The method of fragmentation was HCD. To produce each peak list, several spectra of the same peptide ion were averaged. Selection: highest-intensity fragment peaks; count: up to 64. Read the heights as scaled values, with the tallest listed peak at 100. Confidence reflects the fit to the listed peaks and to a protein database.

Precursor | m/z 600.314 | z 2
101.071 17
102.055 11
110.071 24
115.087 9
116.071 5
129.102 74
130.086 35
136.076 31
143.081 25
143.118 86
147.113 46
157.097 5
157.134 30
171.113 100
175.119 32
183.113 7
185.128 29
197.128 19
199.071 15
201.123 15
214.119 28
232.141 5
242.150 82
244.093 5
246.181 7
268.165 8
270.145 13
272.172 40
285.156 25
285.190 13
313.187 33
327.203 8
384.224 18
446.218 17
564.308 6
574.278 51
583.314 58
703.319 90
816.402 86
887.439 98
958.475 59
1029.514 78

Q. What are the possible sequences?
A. {"AVAAALEQM[+43.0058]PR": "99%"}

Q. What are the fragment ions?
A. 101.07 (imm Q), 102.06 (imm E), 115.09 (internal AA-CO), 143.08 (internal AA), 143.12 (a2), 157.13 (internal AL-CO), 171.11 (b2), 175.12 (y1), 185.13 (internal AL), 214.12 (internal AAA), 242.15 (b3), 272.17 (y2), 285.19 (a4), 313.19 (b4), 327.20 (internal AAAL), 384.22 (b5), 446.22 (y3), 574.28 (y4), 703.32 (y5), 816.40 (y6), 887.44 (y7), 958.48 (y8), 1029.51 (y9)

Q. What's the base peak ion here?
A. m/z 171.113, ion b2, the first 2 residues (AV), charge 1+.